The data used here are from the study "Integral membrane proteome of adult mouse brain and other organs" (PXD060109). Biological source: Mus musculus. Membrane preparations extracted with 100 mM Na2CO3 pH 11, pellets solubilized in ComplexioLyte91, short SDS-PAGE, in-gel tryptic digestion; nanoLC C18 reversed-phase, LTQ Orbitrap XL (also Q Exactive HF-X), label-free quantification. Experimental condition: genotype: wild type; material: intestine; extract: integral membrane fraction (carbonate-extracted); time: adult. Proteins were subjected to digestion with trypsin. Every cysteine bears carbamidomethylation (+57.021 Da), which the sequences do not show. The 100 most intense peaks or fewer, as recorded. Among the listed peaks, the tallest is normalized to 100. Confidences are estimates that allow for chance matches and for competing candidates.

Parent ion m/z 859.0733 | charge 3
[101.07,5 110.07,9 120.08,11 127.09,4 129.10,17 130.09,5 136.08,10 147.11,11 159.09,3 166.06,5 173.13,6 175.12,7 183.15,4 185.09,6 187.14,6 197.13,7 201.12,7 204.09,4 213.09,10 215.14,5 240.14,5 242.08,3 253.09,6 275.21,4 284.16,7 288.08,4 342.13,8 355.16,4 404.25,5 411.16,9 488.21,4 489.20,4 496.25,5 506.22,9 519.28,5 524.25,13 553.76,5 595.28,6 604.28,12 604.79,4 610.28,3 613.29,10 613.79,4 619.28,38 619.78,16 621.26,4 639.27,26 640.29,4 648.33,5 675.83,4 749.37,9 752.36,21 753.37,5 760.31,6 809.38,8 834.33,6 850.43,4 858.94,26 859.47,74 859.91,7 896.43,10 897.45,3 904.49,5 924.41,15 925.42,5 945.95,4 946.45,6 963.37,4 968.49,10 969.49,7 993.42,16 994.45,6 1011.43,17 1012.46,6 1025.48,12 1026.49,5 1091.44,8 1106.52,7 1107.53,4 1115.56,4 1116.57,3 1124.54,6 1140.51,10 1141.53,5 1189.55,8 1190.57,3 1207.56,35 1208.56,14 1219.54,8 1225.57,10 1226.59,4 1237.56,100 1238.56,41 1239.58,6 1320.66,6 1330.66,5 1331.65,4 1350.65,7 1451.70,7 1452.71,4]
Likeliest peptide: [Formyl]-HSTGIDIGDSLTIPDEFTEDEKK, probability 0.50 / HS[Formyl]TGIDIGDSLTIPDEFTEDEKK, probability 0.35
These differ only in where the modification sits.
Protein: Mitochondrial adenyl nucleotide antiporter SLC25A24 (Slc25a24, Q8BMD8)
Observed mass: 2574.198 Da
Peak annotations for the first candidate: 147.11 is y1+ | 275.21 is y2+ | 404.25 is y3+ | 519.28 is y4+ | 648.33 is y5+ | 749.37 is y6+ | 896.43 is y7+ | 1025.48 is y8+ | 1140.51 is y9+ | 1237.56 is y10+ | 619.28 is y10++ | 1350.65 is y11+ | 675.83 is y11++ | 1451.70 is y12+ | 166.06 is b1+ | 253.09 is b2+ | 411.16 is b4+ | 524.25 is b5+ | 639.27 is b6+ | 752.36 is b7+ | 809.38 is b8+ | 924.41 is b9+ | 1011.43 is b10+ | 506.22 is b10++ | 1124.54 is b11+ | 1225.57 is b12+ | 613.29 is b12++ | 129.10 is y1-H2O+ | 130.09 is y1-NH3+ | 1219.54 is y10-H2O+ | 610.28 is y10-H2O++ | 621.26 is b6-H2O+ | 993.42 is b10-H2O+ | 1106.52 is b11-H2O+ | 553.76 is b11-H2O++ | 1207.56 is b12-H2O+ | 604.28 is b12-H2O++ | 1320.66 is b13-H2O+ | 496.25 is a5+ | 173.13 is int. SL-CO | 185.09 is int. PD-CO | 187.14 is int. LT-CO | 197.13 is int. LT-H2O | 201.12 is int. SL | 213.09 is int. PD | 215.14 is int. LT | 342.13 is int. PDE | 489.20 is int. PDEF | 110.07 is H immonium | 120.08 is F immonium | 613.79 is b12++ 13C | 619.78 is y10++ 13C | 753.37 is b7+ 13C | 1208.56 is b12-H2O+ 13C | 1238.56 is y10+ 13C